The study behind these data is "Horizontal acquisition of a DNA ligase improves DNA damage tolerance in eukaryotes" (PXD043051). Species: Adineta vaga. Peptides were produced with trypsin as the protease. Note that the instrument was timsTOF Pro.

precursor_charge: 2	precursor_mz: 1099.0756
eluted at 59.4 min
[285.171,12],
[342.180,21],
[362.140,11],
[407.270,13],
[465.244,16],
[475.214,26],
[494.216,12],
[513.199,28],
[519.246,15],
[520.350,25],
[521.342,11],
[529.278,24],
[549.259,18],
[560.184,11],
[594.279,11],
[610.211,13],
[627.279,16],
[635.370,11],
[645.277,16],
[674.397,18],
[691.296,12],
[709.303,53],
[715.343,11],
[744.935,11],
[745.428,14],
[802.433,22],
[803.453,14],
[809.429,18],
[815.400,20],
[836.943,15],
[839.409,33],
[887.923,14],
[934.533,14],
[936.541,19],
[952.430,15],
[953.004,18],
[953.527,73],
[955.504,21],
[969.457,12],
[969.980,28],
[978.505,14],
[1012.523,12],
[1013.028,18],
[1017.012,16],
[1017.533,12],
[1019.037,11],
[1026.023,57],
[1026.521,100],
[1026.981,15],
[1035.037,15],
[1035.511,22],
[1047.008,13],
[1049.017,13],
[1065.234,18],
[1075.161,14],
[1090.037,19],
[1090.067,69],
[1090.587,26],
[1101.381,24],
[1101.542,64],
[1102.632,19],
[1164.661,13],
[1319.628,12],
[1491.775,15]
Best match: YESLTDPTKLDNGKDLFIK (almost certain, 99%)
Modifications: none | Monoisotopic mass: 2196.1314 Da | Precursor mass error: +2.4 ppm | Order not shown by the fragments: S3-T5, P7-K9, L10-D11, N12-K14, F17-I18
Interpreted peaks: {"b3-H2O": 362.140, "y3": 407.270, "b4-H2O": 475.214, "y4": 520.350, "b5": 594.279, "y5": 635.370, "b6-H2O": 691.296, "b6": 709.303, "y13(2+)": 744.935, "y14(2+)": 802.433, "y7-NH3": 803.453, "b15(2+)": 839.409, "y8": 934.533, "y17(2+)": 953.004, "b18-H2O(2+)": 1017.012, "y18(2+)": 1017.533, "b18(2+)": 1026.023, "b18(2+) 13C": 1026.521, "b9": 1035.511, "p-H2O(2+)": 1090.067}